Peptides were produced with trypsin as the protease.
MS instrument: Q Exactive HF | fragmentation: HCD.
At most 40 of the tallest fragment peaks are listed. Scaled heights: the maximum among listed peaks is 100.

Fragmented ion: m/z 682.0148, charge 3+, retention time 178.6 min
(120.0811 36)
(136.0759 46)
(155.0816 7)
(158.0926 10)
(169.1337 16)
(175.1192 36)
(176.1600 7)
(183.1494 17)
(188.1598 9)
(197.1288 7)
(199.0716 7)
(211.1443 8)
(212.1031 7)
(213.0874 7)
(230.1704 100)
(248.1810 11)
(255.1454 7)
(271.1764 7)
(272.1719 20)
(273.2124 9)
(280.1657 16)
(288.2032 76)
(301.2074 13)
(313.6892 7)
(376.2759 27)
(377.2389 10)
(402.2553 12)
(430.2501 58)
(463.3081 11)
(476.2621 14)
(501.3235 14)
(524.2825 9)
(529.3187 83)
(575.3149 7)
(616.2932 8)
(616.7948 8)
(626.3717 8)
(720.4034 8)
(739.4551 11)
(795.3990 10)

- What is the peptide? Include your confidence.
  * [TMT6plex]-AEVPLSEM[Oxidation]FGYATDLR (99%)

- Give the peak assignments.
  m/z 120.0811: F immonium
m/z 136.0759: Y immonium
m/z 158.0926: y1-NH3
m/z 169.1337: internal-VP-CO
m/z 175.1192: y1
m/z 183.1494: internal-PL-CO
m/z 197.1288: internal-VP
m/z 211.1443: internal-PL
m/z 230.1704: cleaved tag
m/z 271.1764: y2-NH3
m/z 273.2124: a1
m/z 288.2032: y2
m/z 301.2074: b1
m/z 402.2553: a2
m/z 430.2501: b2
m/z 501.3235: a3
m/z 529.3187: b3
m/z 575.3149: y5
m/z 626.3717: b4
m/z 739.4551: b5
m/z 795.3990: y7

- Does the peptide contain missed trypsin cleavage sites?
  It has none.